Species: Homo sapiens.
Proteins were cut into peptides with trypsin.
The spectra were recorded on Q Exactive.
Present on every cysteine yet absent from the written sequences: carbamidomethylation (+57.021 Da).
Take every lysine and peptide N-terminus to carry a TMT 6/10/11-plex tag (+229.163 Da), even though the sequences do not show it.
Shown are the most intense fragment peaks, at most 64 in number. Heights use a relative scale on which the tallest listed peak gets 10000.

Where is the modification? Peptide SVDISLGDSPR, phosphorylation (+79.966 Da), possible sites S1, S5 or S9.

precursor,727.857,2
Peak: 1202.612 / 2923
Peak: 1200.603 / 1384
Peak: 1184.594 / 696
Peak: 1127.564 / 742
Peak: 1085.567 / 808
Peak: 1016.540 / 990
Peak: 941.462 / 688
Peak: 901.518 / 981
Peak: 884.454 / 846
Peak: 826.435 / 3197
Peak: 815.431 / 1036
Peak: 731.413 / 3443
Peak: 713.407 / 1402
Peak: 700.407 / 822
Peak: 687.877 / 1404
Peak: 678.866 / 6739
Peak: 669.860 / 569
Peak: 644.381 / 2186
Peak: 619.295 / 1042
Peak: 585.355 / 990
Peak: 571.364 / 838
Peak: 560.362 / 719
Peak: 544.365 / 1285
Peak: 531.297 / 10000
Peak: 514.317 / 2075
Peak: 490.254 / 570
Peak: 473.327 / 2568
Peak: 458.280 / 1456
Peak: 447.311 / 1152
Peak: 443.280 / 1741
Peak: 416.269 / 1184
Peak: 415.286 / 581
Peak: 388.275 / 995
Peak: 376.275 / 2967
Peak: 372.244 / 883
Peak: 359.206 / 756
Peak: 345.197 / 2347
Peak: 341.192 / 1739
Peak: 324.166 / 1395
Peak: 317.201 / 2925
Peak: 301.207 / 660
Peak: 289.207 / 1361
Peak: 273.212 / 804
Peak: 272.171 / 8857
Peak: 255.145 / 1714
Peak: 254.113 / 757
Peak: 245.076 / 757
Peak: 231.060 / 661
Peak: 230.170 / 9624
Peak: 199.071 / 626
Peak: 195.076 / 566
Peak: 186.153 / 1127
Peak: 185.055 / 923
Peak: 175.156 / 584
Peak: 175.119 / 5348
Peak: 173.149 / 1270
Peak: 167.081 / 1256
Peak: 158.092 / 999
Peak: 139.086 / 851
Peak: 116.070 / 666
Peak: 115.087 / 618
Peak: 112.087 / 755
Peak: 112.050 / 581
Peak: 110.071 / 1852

b5 at 731.413, b7 at 901.518 and b8 at 1016.540: consistent with S9, not with S5. Localization to S9 is in line with b1 at 317.201, b3 at 531.297 and b5 at 731.413; localization to S1 is not. The modification is on S9: SVDISLGDS[+79.9663]PR.

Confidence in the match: high, 99%
Peak identities: 175.119 = y1 +R, 272.171 = y2 +P, 317.201 = b1 +S, 416.269 = b2 +V, 531.297 = b3 +D, 644.381 = b4 +I, 731.413 = b5 +S, 901.518 = b7 +LG, 1016.540 = b8 +D, 158.092 = y1-NH3, 255.145 = y2-NH3, 341.192 = y3-H3PO4, 826.435 = y8-H3PO4, 941.462 = y9-H3PO4, 713.407 = b5-H2O, 1085.567 = b9-H3PO4, 289.207 = a1, 388.275 = a2, 678.866 = p-H3PO4²⁺, 112.087 = immonium R-NH3, 230.170 = whole tag